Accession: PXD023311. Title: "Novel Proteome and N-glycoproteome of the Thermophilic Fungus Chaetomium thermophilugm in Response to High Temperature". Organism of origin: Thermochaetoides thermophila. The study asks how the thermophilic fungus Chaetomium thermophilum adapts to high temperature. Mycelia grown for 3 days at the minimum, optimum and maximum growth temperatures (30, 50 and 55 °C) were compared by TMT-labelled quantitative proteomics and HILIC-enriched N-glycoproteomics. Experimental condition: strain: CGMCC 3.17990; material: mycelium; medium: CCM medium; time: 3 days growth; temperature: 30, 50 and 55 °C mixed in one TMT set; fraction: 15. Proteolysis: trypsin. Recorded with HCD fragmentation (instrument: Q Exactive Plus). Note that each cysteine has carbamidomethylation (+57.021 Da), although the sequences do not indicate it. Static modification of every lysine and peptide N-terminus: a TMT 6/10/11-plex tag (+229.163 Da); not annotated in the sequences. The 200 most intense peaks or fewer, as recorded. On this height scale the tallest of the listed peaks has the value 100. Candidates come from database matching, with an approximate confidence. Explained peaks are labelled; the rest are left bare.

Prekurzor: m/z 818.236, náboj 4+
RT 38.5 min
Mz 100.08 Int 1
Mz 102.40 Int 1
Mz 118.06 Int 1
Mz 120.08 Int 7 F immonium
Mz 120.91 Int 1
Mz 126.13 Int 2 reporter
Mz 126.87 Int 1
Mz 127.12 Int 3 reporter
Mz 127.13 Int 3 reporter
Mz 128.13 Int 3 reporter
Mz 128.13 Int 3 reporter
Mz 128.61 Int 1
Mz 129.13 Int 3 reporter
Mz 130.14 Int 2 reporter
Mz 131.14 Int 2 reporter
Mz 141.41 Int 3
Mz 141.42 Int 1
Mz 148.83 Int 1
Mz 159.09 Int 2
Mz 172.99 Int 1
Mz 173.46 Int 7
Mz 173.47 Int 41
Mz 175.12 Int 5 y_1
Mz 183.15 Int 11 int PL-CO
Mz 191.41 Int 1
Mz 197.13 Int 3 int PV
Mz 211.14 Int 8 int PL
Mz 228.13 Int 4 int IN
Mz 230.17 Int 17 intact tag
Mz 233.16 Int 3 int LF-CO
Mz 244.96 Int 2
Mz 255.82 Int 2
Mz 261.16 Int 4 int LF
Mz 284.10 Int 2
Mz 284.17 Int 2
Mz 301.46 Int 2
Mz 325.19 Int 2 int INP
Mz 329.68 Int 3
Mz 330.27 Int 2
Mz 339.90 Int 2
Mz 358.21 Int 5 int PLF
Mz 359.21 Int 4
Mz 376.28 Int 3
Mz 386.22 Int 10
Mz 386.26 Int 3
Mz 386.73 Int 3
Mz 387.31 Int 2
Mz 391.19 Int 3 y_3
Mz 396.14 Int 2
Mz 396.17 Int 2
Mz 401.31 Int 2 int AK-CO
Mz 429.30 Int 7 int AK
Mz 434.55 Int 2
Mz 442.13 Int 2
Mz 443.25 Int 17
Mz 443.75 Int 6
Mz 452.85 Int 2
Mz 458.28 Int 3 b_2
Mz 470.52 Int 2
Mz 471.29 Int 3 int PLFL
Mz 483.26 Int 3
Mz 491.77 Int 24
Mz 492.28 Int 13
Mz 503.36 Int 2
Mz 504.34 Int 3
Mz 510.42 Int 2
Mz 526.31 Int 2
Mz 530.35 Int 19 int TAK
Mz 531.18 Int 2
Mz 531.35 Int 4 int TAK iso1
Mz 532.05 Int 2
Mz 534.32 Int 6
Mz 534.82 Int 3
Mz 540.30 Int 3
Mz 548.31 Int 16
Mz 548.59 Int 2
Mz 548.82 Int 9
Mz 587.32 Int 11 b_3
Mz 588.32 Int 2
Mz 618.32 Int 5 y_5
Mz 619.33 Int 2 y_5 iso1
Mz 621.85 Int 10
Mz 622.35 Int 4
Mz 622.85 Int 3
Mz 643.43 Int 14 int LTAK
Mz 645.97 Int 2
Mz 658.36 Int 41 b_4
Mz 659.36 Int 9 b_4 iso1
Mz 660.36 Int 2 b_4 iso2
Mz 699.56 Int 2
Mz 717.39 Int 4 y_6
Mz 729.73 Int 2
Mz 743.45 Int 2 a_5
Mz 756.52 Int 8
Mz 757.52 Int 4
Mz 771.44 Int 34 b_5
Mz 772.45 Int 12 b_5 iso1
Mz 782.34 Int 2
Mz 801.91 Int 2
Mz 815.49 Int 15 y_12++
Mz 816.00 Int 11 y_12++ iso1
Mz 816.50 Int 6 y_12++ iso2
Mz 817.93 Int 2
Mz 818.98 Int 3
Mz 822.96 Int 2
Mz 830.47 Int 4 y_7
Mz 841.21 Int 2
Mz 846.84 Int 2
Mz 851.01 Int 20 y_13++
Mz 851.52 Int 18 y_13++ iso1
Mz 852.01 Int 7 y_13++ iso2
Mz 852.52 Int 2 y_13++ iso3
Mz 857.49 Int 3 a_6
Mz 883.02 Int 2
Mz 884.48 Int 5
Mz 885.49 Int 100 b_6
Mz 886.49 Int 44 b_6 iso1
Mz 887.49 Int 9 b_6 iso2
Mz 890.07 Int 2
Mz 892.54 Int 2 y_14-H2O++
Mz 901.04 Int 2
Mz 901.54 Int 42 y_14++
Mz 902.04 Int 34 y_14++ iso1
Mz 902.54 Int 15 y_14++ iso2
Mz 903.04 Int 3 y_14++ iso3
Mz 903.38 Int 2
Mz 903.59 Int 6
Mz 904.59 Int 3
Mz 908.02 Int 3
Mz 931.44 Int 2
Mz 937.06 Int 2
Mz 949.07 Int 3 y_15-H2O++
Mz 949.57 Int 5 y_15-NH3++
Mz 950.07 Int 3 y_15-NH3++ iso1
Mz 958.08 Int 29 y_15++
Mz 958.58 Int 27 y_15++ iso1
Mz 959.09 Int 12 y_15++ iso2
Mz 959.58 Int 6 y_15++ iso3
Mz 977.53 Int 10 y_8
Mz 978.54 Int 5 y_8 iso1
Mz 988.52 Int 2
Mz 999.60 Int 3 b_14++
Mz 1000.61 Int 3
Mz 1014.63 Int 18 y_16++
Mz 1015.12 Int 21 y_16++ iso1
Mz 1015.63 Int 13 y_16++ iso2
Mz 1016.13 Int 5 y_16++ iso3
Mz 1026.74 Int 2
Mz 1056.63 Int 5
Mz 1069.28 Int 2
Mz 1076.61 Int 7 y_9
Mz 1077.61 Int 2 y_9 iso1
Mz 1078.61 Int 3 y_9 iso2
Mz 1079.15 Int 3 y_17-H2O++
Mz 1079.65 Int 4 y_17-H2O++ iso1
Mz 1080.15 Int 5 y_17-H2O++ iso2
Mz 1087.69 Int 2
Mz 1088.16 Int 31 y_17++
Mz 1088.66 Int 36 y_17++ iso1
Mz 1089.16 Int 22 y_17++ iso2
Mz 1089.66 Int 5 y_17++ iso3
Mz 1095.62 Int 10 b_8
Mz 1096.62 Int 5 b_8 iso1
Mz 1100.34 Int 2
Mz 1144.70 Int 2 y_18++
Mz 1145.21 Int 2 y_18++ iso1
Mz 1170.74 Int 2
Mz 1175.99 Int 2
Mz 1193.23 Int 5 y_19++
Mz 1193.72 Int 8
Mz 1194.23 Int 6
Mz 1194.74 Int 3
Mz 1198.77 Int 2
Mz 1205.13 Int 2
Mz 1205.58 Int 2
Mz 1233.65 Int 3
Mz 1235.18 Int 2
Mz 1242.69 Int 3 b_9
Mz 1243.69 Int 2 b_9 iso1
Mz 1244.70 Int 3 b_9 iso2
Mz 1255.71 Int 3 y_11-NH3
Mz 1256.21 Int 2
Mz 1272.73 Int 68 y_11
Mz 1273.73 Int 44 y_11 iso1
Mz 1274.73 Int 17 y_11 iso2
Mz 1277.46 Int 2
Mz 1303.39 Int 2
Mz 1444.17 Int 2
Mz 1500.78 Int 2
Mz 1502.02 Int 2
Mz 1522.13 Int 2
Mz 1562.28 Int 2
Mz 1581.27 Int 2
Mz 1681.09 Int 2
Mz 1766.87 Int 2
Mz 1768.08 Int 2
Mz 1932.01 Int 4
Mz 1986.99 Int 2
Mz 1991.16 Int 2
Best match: EVEAINPLFLLTAKPVVFLVNLSER (secure)
Formula: C148[13C]8H255N33[15N]2O40
Share of listed intensity explained: 73%
Taxon: Chaetomium thermophilum
Order not fixed by the main ion series: E1-V2, P15-V16, N21-L22, S23-E24